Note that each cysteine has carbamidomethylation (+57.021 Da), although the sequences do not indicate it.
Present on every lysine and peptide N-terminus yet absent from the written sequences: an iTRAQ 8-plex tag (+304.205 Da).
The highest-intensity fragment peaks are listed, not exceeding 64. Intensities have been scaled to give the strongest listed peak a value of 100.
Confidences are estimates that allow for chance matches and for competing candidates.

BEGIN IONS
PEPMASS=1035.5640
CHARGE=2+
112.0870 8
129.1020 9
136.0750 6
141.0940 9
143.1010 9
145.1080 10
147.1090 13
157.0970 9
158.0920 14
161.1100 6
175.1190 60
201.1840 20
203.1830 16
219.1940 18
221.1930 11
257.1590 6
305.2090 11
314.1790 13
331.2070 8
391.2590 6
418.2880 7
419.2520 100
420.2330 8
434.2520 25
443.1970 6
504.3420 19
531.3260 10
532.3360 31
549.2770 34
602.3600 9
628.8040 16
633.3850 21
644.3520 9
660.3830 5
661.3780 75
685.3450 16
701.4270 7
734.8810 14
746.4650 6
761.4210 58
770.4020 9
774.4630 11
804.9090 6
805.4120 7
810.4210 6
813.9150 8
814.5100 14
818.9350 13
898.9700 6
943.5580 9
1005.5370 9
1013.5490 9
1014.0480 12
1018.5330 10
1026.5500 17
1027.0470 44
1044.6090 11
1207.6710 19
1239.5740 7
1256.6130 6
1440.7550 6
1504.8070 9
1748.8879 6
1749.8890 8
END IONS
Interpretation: EDTGRYTELVASLGVR (0.99)
Formula: C82[13C]7H148N25[15N]O30
Theoretical neutral mass: 2069.1060 Da
Share of listed intensity explained: 51%
Bonds covered: 13 of 15
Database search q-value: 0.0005
Stretches of unproven order: T3-R5
Identified fragments:
112.0870: immonium R-NH3
129.1020: int. GV-CO
136.0750: immonium Y
157.0970: int. GV
158.0920: y1-NH3
175.1190: y1
257.1590: y2-NH3
314.1790: y3-NH3
331.2070: y3
434.2520: b1
531.3260: y5
549.2770: b2
602.3600: y6
628.8040: b8++
685.3450: b9++
701.4270: y7
734.8810: b10++
761.4210: y14++
770.4020: b11++
804.9090: b12-H2O++
805.4120: b12-NH3++
810.4210: y15-NH3++
813.9150: b12++
814.5100: y8
818.9350: y15++
898.9700: b14++
943.5580: y9
1026.5500: prec-H2O++
1027.0470: prec-NH3++
1044.6090: y10
1207.6710: y11
1239.5740: b8-NH3
1256.6130: b8
1504.8070: y14-NH3

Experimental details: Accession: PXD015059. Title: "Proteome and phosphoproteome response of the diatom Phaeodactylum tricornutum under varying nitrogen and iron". Organism: Phaeodactylum tricornutum. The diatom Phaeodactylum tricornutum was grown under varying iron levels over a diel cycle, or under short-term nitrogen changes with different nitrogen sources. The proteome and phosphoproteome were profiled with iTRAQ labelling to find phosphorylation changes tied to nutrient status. Conditions of this sample: material: cells. The protein sample was treated with trypsin for digestion. Spectrometer: LTQ Orbitrap Velos.